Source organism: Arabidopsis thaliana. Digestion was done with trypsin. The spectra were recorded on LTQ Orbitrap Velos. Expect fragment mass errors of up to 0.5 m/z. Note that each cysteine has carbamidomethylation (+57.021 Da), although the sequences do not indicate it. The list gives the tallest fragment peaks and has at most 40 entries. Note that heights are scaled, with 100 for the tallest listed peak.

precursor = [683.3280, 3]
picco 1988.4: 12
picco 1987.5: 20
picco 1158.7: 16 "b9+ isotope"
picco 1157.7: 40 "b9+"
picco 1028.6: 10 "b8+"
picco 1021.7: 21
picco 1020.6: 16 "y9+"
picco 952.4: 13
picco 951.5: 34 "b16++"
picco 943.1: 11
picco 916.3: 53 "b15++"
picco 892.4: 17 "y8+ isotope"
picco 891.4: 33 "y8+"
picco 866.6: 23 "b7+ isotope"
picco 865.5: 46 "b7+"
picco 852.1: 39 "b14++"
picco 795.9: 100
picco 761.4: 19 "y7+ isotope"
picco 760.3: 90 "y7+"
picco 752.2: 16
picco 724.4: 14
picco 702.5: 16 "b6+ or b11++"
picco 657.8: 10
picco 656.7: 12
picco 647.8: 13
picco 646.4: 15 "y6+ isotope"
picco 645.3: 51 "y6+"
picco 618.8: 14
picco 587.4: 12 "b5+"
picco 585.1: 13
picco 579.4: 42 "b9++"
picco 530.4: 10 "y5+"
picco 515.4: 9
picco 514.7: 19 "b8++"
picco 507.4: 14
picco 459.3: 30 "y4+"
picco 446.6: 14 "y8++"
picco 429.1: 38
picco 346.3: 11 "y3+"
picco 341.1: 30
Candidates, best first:
- [Delta:H(2)C(2)]-KTAFIDYYEMDDALQAK - more likely than not, 70%
Measured neutral mass: 2046.962 Da